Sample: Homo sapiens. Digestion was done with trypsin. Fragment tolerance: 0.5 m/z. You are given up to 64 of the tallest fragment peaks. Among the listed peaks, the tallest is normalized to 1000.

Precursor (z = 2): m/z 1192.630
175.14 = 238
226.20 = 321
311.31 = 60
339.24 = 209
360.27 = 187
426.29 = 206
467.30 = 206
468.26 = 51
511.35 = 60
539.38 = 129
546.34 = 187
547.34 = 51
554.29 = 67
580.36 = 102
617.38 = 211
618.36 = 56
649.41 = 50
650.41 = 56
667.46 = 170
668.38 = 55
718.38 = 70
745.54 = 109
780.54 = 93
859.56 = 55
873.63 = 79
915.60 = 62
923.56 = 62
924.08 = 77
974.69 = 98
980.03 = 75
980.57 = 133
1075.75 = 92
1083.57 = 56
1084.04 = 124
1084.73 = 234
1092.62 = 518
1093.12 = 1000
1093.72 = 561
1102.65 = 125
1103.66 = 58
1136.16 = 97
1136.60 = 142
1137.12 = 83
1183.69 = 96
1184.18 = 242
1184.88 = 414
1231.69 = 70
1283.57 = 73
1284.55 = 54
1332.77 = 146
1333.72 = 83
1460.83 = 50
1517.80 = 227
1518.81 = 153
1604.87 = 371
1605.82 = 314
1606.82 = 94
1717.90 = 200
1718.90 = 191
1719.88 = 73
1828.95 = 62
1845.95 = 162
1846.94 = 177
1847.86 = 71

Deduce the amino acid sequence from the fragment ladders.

Converting the precursor at m/z 1192.630 (2+) to neutral mass gives 2383.245 Da.

Start at 19.018 (water plus a proton) and follow the y series from the C-terminus:
y1 175.14: +156.12 = R
y3 360.27: +185.13 = a gap that fits A + N, or G + K/Q (order open)
y ion 546.34: +186.07 = a gap that fits W, or A + D, or E + G, or S + V (order open)
y ion 617.38: +71.04 = A
y ion 745.54: +128.16 = K/Q
y ion 873.63: +128.09 = K/Q
y ion 974.69: +101.06 = T
y ion 1102.65: +127.96 = K/Q
y ion 1231.69: +129.04 = E
y ion 1332.77: +101.08 = T
y ion 1460.83: +128.06 = K/Q
y ion 1517.80: +56.97 = G
y ion 1604.87: +87.07 = S
y ion 1717.90: +113.03 = L/I
y ion 1845.95: +128.05 = K/Q
Intact peptide (MH+) less the final y ion: 538.30 = an unread stretch

b series from the N-terminal end, starting value H+ (1.007):
b ion 426.29: +425.28 = an unread stretch
b ion 539.38: +113.09 = L/I
b ion 667.46: +128.08 = K/Q
b ion 780.54: +113.08 = L/I

From these steps alone: (425.28 Da)L(K/Q)LSG(K/Q)TE(K/Q)T(K/Q)(K/Q)A(186.07 Da)(185.13 Da)R. Each L may be isoleucine.

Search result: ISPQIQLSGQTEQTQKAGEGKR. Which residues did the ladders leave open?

425.28 Da is ISPQ, whose residues add up to 425.227.
186.07 Da is GE, whose residues add up to 186.064.
185.13 Da is GK, whose residues add up to 185.116.
The whole peptide comes to 2383.246 Da, against 2383.245 measured.

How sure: near certain
Fragment matches: 1092.62 (y20++), 1604.87 (y15), 1605.82 (y15 isotope), 175.14 (y1), 1517.80 (y14), 617.38 (y6), 426.29 (b4), 1717.90 (y16), 1718.90 (y16 isotope), 360.27 (y3), 546.34 (y5), 1846.94 (y17 isotope), 667.46 (b6), 1845.95 (y17), 1518.81 (y14 isotope), 1332.77 (y12), 1136.60 (b11-NH3), 539.38 (b5), 1102.65 (y10), 745.54 (y7), 974.69 (y9), 1136.16 (y21++), 1183.69 (parent-H2O++), 780.54 (b7), 1333.72 (y12 isotope), 873.63 (y8), 980.03 (y18++), 1231.69 (y11), 1828.95 (y17-NH3), 923.56 (y17++), 511.35 (a5), 1103.66 (y10 isotope), 650.41 (b6-NH3), 618.36 (y6 isotope), 1083.57 (y20-H2O++), 668.38 (b6 isotope), 859.56 (y16++), 547.34 (y5 isotope), 1460.83 (y13), 649.41 (b6-H2O)